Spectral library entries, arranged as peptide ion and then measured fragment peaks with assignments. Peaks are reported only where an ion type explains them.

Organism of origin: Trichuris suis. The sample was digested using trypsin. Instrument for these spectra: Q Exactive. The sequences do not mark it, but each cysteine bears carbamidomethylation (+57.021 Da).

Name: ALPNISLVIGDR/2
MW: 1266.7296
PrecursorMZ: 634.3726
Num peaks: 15
157.134 32 a2
175.119 38 y1
185.128 9 b2
325.187 24 internal LPN
347.169 16 y3
412.221 7 internal PNIS
460.253 21 y4
525.305 4 internal PNISL
542.313 17 y10++
559.319 33 y5
672.403 33 y6
759.436 100 y7
872.520 46 y8
986.562 34 y9
1083.617 30 y10
Confidence: confident

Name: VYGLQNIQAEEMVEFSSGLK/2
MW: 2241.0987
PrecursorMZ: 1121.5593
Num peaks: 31
171.112 19 internal GL
228.135 11 internal NI
235.144 39 a2
242.150 19 internal LQ
243.109 26 internal QN
263.139 32 b2
299.172 18 internal GLQ
317.219 15 y3
320.161 100 b3
356.193 28 internal LQN
404.251 31 y4
433.247 12 b4
462.236 25 internal YGLQ
491.283 45 y5
561.306 18 b5
638.353 60 y6
658.319 32 b6-NH3
675.351 19 b6
749.379 12 y7-H2O
767.394 70 y7
771.404 13 b7-NH3
866.463 31 y8
997.501 33 y9
1126.546 46 y10
1255.588 55 y11
1326.626 91 y12
1436.675 29 y13-H2O
1437.660 63 y13-NH3
1454.685 75 y13
1567.763 34 y14
1792.844 13 y16-NH3
Confidence: confident

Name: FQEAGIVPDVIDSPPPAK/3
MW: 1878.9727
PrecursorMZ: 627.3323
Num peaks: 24
130.086 16 y1-NH3
147.113 27 y1
242.150 20 internal AGI
258.108 18 internal EAG
266.151 12 internal PPA
276.133 29 b2
312.155 51 internal VPD
315.206 25 y3
329.144 10 internal QEA
371.192 15 internal EAGI
405.177 12 b3
412.255 66 y4
509.308 100 y5
533.237 14 b5
596.340 48 y6
618.326 15 a6
646.320 21 b6
693.352 11 y7-H2O
711.366 62 y7
745.388 14 b7
824.449 42 y8
923.512 14 y9
1038.540 15 y10
1135.603 20 y11
Confidence: confident

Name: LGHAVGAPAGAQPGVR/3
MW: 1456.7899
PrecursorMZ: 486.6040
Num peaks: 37
101.071 22 immonium Q
110.072 24 immonium H
129.066 11 internal GA
141.102 12 internal AP-CO
155.082 5 internal PG
169.097 8 internal AP
175.119 26 y1
200.103 4 internal AQ
214.634 14 y4++
226.118 12 internal QP
254.152 6 internal PGV
266.125 5 internal GHA
308.171 10 b3
314.183 7 y6++
331.211 12 y3
352.198 13 b8++
379.209 9 b4
387.720 4 b9++
411.235 18 y4-NH3
416.228 5 b10++
426.740 7 y9++
428.262 100 y4
478.278 9 b5
535.299 8 b6
539.295 12 y5-NH3
556.318 14 y5
578.341 14 a7
606.335 66 b7
627.357 13 y6
667.353 4 y7-NH3
684.379 51 y7
738.388 5 y8-NH3
755.416 30 y8
774.425 5 b9
831.452 13 b10
852.471 6 y9
902.477 5 b11
Confidence: confident

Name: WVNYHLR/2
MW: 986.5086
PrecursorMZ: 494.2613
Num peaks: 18
72.081 20 immonium V
86.097 100 immonium L/I
110.072 51 immonium H
136.076 17 immonium Y
158.092 4 y1-NH3
159.092 53 immonium W
175.119 28 y1
251.150 7 internal HL
258.161 39 a2
286.154 5 b2
288.204 15 y2
408.234 6 y3-NH3
425.260 13 y3
485.747 16 parent-NH3++
588.326 12 y4
685.339 7 y5-NH3
702.368 59 y5
801.438 22 y6
Confidence: confident

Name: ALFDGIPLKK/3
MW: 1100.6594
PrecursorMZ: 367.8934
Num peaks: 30
84.081 20 immonium K-NH3
86.097 100 immonium L/I
101.108 2 immonium K
120.081 71 immonium F
129.102 47 y1-H2O
130.086 10 y1-NH3
143.118 5 internal GI-CO
147.113 17 y1
157.134 52 a2
171.114 6 internal GI
183.149 9 internal IP-CO
185.129 11 b2
211.144 10 internal IP
233.164 6 internal LF-CO
235.107 10 internal FD-CO
242.186 7 internal LK
243.173 5 y4++
257.196 4 y2-H2O
261.160 2 internal LF
263.103 12 internal FD
275.208 18 y2
286.140 2 internal DGI
320.124 16 internal FDG
339.240 14 internal PLK
376.187 2 internal LFD
388.291 4 y3
467.334 2 y4-H2O
485.344 46 y4
655.450 9 y6
770.477 9 y7
Confidence: confident